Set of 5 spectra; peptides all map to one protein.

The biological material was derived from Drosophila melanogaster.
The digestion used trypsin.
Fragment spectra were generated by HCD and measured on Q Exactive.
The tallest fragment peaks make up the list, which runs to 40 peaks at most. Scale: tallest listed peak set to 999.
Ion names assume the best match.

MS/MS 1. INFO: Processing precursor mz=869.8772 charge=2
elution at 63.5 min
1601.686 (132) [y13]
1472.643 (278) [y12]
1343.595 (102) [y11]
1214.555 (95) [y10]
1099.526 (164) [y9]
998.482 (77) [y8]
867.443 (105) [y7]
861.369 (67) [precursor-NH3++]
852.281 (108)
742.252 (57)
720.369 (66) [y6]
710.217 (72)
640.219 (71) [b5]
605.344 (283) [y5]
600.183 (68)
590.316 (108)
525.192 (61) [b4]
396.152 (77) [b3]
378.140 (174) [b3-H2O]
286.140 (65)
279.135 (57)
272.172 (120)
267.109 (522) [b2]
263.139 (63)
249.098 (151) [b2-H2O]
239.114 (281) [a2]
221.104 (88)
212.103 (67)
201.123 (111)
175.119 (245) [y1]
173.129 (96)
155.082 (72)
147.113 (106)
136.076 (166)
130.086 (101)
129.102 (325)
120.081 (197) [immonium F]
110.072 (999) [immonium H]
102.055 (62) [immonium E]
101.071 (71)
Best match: HEEEDTMFDMSVLR - very strong

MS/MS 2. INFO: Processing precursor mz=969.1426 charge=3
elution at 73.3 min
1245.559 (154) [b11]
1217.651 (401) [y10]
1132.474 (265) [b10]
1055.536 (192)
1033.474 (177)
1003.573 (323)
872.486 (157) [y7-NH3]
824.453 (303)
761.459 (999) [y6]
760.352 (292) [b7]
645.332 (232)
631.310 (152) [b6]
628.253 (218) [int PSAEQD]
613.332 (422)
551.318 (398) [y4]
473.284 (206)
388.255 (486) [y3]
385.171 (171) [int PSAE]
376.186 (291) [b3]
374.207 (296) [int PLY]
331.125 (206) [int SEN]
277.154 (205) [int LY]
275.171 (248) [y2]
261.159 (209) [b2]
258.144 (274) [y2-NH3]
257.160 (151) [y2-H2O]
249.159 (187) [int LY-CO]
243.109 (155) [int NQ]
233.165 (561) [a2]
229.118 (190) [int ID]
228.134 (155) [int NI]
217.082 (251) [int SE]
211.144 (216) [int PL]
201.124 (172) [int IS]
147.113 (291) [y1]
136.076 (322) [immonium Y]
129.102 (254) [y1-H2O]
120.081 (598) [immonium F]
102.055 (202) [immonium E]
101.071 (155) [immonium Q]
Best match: FIDPSAEQDEISENIDVNQPLYLQK - very strong

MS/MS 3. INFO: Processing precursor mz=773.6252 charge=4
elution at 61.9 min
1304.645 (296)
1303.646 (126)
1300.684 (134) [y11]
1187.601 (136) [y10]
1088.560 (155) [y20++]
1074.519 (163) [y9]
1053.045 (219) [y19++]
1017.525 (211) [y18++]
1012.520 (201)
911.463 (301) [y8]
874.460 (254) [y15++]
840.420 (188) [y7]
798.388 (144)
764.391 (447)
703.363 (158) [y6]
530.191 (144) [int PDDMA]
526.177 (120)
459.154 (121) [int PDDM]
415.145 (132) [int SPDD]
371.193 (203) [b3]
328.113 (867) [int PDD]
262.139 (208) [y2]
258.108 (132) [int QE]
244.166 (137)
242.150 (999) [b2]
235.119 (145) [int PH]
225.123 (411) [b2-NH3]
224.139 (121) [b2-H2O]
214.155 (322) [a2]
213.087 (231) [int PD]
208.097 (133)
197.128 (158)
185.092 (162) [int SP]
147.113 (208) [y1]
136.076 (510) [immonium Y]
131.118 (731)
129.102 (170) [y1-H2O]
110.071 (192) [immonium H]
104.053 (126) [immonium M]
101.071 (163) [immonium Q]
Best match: LQESPDDMAAGQTPHNVLLYAHNDLVDK - very strong

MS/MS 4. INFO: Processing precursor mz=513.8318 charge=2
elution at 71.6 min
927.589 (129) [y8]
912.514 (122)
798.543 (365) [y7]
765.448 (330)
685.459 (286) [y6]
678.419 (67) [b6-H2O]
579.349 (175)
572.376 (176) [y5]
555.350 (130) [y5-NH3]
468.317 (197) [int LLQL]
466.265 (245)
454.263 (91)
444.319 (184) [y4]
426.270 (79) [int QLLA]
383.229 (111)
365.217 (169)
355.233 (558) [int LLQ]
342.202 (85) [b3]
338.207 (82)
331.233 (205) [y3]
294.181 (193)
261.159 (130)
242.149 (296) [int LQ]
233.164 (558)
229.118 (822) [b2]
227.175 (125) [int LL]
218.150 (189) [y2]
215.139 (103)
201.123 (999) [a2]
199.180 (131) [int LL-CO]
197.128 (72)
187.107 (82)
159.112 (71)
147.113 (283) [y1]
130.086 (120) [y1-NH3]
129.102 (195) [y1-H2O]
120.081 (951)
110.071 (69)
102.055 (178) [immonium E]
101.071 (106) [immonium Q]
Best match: VELLQLLAK - very strong

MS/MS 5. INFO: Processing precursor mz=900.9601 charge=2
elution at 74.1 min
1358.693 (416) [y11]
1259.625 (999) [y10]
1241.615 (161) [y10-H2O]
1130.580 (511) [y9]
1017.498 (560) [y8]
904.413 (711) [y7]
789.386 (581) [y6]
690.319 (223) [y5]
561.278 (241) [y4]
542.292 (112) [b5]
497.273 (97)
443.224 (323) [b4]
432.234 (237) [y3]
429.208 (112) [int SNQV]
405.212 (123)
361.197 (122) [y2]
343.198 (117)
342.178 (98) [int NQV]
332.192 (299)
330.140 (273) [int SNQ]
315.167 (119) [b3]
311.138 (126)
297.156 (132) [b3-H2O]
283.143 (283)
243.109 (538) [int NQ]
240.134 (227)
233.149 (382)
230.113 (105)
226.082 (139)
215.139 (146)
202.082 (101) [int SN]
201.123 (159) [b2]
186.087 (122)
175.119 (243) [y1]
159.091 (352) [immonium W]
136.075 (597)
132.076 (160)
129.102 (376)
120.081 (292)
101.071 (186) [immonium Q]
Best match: LSNQVELLDVEEAWR - very strong

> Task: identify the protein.
DNA replication licensing factor MCM4 (dpa, Q26454).

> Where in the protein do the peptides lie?
FIDPSAEQDEISENIDVNQPLYLQK (175-199), LQESPDDMAAGQTPHNVLLYAHNDLVDK (357-384), VELLQLLAK (448-456), HEEEDTMFDMSVLR (677-690), LSNQVELLDVEEAWR (751-765).

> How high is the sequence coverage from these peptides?
They cover 11% of the protein, 91 of its 866 residues.